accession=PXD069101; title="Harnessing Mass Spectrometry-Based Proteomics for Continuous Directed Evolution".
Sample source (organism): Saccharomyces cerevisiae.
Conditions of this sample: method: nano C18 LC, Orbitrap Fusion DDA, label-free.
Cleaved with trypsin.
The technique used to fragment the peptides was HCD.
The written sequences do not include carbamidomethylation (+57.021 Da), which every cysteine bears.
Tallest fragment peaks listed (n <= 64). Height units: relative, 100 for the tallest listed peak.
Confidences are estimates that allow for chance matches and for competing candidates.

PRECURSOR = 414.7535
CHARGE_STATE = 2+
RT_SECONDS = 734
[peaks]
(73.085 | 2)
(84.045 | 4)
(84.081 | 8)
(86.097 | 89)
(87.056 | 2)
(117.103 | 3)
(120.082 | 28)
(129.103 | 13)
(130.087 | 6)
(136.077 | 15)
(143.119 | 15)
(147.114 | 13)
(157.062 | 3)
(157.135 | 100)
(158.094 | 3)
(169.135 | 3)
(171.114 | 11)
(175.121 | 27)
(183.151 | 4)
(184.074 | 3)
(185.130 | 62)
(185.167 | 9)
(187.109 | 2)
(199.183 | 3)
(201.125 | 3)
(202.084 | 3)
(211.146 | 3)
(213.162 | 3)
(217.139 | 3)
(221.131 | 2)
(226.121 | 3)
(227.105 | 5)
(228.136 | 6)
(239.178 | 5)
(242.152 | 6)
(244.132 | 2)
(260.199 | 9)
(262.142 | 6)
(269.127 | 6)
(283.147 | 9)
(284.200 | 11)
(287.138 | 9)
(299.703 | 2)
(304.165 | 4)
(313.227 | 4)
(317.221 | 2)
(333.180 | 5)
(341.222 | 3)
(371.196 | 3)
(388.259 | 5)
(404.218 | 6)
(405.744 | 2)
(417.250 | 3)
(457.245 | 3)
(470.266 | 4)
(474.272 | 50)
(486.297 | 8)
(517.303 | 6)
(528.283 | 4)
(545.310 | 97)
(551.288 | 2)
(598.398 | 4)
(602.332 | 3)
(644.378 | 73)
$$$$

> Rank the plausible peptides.
ALVAGIER - firm, 99%

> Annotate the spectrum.
157.135 a2 | 545.310 y5 | 86.097 Imm-L/I | 644.378 y6 | 185.130 b2 | 474.272 y4 | 175.121 y1 | 143.119 int(VA-CO) | 171.114 int(VA) | 284.200 b3 | 287.138 y2-NH3 | 185.167 int(LV-CO) | 228.136 int(VAG) | 242.152 int(AGI) | 304.165 y2 | 84.045 Imm-E-H2O | 528.283 y5-NH3 | 457.245 y4-NH3 | 417.250 y3 | 158.094 y1-NH3 | 371.196 int(AGIE) | 341.222 int(LVAG) | 213.162 int(LV)

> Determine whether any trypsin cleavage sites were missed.
Missed cleavages: none.

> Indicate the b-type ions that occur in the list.
b2 and b3.